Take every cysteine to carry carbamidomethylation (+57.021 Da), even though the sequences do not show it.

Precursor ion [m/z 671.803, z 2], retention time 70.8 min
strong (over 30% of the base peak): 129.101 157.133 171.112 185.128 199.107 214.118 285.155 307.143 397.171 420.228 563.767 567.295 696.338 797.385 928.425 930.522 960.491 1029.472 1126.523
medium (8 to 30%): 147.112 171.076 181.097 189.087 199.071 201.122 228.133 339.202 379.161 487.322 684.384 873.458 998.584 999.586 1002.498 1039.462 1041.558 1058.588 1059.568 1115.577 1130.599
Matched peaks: y7 at 928.425, y6 at 797.385, y8 at 1029.472, y2 at 307.143, y9^2 at 563.767, internal-PT-28 at 171.112, internal-PT at 199.107, y4 at 567.295, y1-18 at 129.101, y5 at 696.338, y3 at 420.228, b4-18 at 397.171, y9 at 1126.523, y1 at 147.112, internal-PT-18 at 181.097, a2 at 189.087, b2-18 at 199.071
Proposed peptide: ESPTMTEFLCK (prob. 99%)
Mods: only the fixed ones
Elemental formula: C57H91N13O20S2
Theoretical neutral mass: 1341.5945 Da
Bonds covered: 9 of 10
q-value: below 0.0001
Species: Homo sapiens
Precursor neutral mass: 1341.591 Da
Order not fixed by the main ion series: E1-S2
Further peaks fit a co-eluting peptide: VNAVFEWHITK (2+), giving b2 at 214.118, b3 at 285.155, y5 at 684.384, y7 at 960.491, y9 at 1130.599

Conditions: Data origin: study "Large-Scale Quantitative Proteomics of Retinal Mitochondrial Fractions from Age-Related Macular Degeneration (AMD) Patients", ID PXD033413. The biological material was derived from Homo sapiens. Label-free quantitative proteomics of organelle (mitochondria)-enriched fractions of retinal pigment epithelium from human donor eyes, comparing donors without AMD (Minnesota Grading System stage 1) with donors with early AMD (stage 2). The aim is to find dysregulation of the RPE mitochondrial proteome during the transition from healthy aging to early AMD. Sample conditions: material: retinal pigment epithelium, organelle-enriched fraction; clinical group: early AMD (Minnesota Grading System stage 2). Protease: trypsin. Which instrument? Orbitrap Fusion Lumos.